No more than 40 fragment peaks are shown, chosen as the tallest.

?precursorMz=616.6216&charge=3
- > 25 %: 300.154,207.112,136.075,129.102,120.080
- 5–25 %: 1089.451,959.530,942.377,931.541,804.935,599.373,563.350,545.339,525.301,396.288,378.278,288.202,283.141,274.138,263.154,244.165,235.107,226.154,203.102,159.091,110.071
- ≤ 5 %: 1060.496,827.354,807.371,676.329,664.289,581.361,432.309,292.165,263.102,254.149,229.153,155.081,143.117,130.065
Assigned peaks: 203.102 = y2; 300.154 = y3; 525.301 = y5; 263.154 = y5++; 1060.496 = y10; 676.329 = y12++; 807.371 = y14++; 235.107 = b2; 254.149 = y5-H2O++; 207.112 = a2; 226.154 = internal PK; 263.102 = internal FD; 292.165 = internal YK; 120.080 = F immonium; 136.075 = Y immonium
Suggested sequence: AYFDYKDESGFPKPPS, high, 90%
Elemental formula: C87H118N18O27
Mass error: +0.9 ppm
Share of listed intensity explained: 64%
Backbone bonds with an ion: 6 of 15
Protein: NEDD4 family-interacting protein 1 (NDFIP1, Q9BT67)
Organism: Homo sapiens
Stretches of unproven order: A1-Y2, F3-D4, Y5-K6, D7-F11, P12-K13, P15-S16

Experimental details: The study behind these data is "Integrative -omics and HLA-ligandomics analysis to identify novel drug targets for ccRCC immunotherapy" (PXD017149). The sample comes from Homo sapiens. Sample details: material: tumor tissue; clinical group: clear cell renal cell carcinoma; extract: HLA class II peptides (Tü39 and L243 immunoprecipitation). Peptides analyzed as is, no protease digest. The instrument in this experiment was LTQ Orbitrap; ions were fragmented by HCD.